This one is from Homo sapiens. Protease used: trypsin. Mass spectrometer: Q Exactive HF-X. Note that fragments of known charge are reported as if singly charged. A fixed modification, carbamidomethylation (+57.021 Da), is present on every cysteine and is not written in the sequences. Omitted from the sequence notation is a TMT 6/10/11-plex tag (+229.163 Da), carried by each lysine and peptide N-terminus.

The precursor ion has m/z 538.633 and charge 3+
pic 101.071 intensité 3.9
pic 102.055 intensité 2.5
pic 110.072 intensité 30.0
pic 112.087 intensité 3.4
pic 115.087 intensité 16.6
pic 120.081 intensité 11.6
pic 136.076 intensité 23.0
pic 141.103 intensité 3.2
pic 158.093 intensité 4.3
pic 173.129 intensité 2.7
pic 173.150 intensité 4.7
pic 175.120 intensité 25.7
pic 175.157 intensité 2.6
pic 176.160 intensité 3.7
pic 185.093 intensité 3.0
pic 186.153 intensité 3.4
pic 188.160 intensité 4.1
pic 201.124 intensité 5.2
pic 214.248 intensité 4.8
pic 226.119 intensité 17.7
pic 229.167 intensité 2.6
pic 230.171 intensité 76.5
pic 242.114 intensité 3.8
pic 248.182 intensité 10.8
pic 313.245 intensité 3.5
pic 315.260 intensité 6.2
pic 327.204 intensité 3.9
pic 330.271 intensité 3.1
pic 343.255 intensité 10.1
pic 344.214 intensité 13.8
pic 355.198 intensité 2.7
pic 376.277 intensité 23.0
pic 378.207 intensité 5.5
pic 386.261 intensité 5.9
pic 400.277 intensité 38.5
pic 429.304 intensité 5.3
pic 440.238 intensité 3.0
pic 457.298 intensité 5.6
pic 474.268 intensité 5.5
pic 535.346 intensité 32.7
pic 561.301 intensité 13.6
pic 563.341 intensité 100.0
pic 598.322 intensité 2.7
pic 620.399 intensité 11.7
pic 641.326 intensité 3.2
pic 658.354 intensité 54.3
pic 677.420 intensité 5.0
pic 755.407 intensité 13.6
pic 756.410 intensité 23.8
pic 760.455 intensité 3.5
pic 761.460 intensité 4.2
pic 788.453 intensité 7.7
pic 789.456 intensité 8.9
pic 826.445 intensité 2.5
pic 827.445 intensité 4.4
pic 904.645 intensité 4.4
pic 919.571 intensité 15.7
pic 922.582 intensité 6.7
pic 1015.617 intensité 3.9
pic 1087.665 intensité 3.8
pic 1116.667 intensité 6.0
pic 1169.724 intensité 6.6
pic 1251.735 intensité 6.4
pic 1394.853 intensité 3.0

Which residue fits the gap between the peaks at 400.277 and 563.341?
gap=163.064; residue=tyrosine (Y); residue mass=163.063

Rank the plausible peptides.
LGYPQAPPSGLER [very high, 99%]

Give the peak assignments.
101.071 = imm. Q, 102.055 = imm. E, 112.087 = imm. R-NH3, 136.076 = imm. Y, 158.093 = y(1)-NH3, 175.120 = y(1), 185.093 = int. PS, 226.119 = int. PQ, 230.171 = intact tag, 242.114 = int. PSG, 315.260 = a(1), 343.255 = b(1), 355.198 = int. PSGL, 378.207 = y(7)²⁺, 400.277 = b(2), 474.268 = y(4), 535.346 = a(3), 561.301 = y(5), 563.341 = b(3), 641.326 = y(6)-NH3, 658.354 = y(6), 755.407 = y(7), 760.455 = a(5), 788.453 = b(5), 826.445 = y(8)

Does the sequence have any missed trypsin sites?
No, none.

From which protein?
Kin of IRRE-like protein 1 (KIRREL1, Q96J84), residues 706 to 718.